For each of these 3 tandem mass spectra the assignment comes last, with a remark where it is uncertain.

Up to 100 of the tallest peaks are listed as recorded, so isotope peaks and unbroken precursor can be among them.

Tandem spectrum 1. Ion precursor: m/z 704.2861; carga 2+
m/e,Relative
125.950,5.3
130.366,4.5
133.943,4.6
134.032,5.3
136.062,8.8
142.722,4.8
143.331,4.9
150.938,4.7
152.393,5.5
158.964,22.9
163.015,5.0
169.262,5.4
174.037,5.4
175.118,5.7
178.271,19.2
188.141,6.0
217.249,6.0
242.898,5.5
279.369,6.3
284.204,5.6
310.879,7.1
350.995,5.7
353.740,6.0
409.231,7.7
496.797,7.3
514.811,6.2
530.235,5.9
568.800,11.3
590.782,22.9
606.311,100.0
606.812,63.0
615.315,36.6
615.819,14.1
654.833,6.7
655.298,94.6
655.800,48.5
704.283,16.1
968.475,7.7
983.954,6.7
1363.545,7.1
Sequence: unidentified
Precursor neutral mass: 1406.558 Da

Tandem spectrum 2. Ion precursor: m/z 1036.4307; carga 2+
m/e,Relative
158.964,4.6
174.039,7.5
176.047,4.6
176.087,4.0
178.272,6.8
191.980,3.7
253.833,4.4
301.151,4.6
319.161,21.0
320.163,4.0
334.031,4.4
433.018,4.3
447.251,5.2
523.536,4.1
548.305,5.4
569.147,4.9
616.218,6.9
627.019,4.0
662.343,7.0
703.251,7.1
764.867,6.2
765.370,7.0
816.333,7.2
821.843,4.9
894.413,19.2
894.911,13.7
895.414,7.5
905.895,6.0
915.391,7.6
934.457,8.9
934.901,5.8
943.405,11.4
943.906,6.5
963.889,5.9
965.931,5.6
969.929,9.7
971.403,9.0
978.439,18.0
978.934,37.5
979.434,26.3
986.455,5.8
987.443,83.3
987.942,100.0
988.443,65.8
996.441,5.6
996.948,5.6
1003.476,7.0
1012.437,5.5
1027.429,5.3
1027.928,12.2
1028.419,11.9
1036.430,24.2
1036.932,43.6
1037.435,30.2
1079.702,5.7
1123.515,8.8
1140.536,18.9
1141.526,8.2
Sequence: ADSGDTSSIHS[Phospho]SANNTKGDK, probability 0.65 / ADSGDTSSIHSS[Phospho]ANNTKGDK, probability 0.20 / ADSGDTSS[Phospho]IHSSANNTKGDK, probability 0.05
The fragments leave the site open.
Precursor neutral mass: 2070.847 Da
What each peak is, assuming the first: 301.15 y3-H2O, 319.16 y3, 320.16 y3 isotope, 447.25 y4, 548.31 y5, 616.22 b7-H2O, 662.34 y6, 703.25 b8-H2O, 764.87 y15-H3PO4^2+, 765.37 y15-H3PO4^2+ isotope, 816.33 b9-H2O, 894.41 y18-H3PO4^2+, 894.91 y18-H3PO4^2+ isotope, 895.41 y18-H3PO4^2+ 2nd isotope, 934.46 y9, 934.90 y18-NH3^2+, 943.41 y18^2+, 943.91 y18^2+ isotope, 971.40 b10, 987.44 prec-H3PO4^2+, 987.94 prec-H3PO4^2+ isotope, 988.44 prec-H3PO4^2+ 2nd isotope, 1003.48 y10-H3PO4, 1027.43 prec-H2O^2+, 1027.93 prec-NH3^2+, 1028.42 prec-NH3^2+ isotope, 1036.43 prec^2+, 1036.93 prec^2+ isotope, 1037.44 prec^2+ 2nd isotope, 1140.54 y11-H3PO4, 1141.53 y11-H3PO4 isotope

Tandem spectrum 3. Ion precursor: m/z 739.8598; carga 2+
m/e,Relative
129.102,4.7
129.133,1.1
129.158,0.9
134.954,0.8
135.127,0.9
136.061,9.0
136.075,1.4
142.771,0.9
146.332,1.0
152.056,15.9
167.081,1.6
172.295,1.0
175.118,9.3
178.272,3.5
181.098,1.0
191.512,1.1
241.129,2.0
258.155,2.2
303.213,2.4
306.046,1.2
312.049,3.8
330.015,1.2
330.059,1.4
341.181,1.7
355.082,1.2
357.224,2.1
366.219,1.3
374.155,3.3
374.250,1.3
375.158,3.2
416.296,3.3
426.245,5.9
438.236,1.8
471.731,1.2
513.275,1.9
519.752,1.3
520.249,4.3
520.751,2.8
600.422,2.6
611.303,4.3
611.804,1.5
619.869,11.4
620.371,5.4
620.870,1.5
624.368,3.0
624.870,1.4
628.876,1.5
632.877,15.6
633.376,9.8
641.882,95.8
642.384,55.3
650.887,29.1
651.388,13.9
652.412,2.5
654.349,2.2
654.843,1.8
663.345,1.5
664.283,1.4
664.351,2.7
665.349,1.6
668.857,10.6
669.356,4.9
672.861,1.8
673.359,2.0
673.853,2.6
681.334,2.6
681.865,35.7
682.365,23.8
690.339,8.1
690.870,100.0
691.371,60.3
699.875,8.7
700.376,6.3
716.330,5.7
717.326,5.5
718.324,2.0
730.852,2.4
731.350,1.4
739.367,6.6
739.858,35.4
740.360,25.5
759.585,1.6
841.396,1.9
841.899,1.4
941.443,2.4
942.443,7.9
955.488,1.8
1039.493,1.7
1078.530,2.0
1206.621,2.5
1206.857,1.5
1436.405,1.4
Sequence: TRVS[Phospho]STS[Phospho]LALKR, probability 0.65 / TRVS[Phospho]ST[Phospho]SLALKR, probability 0.20 / TRVS[Phospho]S[Phospho]TSLALKR, probability 0.05
The fragments leave the site open.
Precursor neutral mass: 1477.705 Da
What each peak is, assuming the first: 175.12 y1, 241.13 b2-NH3, 258.16 b2, 303.21 y2, 357.22 b3, 416.30 y3, 426.25 b4-H3PO4, 513.28 b5-H3PO4, 600.42 y5, 690.87 prec-H3PO4^2+, 691.37 prec-H3PO4^2+ isotope, 730.85 prec-H2O^2+, 731.35 prec-H2O^2+ isotope, 739.86 prec^2+, 740.36 prec^2+ isotope, 955.49 y8, 1078.53 b10-H3PO4, 1206.62 b11-H3PO4

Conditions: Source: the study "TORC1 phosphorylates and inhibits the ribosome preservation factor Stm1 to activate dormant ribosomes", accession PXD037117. Organisms in this study: Saccharomyces cerevisiae and Homo sapiens. Measured on Orbitrap Fusion Lumos.